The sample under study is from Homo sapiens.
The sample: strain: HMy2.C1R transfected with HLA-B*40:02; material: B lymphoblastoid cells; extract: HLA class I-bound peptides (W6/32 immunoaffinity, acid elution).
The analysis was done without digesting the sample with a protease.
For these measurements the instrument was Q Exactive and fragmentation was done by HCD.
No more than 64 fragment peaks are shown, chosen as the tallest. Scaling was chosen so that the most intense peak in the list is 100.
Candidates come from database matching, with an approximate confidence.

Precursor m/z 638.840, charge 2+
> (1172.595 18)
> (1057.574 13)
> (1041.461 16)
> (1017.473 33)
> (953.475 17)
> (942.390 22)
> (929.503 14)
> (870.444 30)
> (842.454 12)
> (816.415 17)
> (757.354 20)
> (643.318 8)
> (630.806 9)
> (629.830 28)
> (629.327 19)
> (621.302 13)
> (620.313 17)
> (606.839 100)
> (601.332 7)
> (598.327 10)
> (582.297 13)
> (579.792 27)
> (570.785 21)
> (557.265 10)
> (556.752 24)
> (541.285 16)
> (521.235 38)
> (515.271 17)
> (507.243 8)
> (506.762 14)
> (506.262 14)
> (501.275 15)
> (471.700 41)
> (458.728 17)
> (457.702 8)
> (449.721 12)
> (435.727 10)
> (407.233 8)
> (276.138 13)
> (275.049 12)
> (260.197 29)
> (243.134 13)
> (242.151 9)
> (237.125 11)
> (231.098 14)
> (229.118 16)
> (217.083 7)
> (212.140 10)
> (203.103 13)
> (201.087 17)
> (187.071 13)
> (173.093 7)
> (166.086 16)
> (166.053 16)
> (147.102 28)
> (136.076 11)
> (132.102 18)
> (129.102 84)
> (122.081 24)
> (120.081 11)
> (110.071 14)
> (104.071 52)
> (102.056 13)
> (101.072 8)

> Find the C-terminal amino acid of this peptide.
Residue: leucine or isoleucine (L/I).

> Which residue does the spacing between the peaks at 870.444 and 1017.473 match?
It works out to 147.029, which fits methionine (M) with oxidation (residue mass 147.035).

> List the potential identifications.
  REAATNNLM[Oxidation]KL | 99%

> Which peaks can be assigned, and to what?
132.102 -> y1, 260.197 -> y2, 407.233 -> y3, 643.318 -> b6, 757.354 -> b7, 870.444 -> b8, 435.727 -> b8^2, 1017.473 -> b9, 953.475 -> b9-64, 842.454 -> a8, 606.839 -> precursor-64^2, 629.830 -> precursor-18^2, 102.056 -> imm(E)

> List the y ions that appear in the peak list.
y1, y2 and y3.

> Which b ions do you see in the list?
b6, b7, b8 and b9.

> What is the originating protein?
Serine/threonine-protein phosphatase 2A 65 kDa regulatory subunit A beta isoform (PPP2R1B, P30154), residues 471 to 481.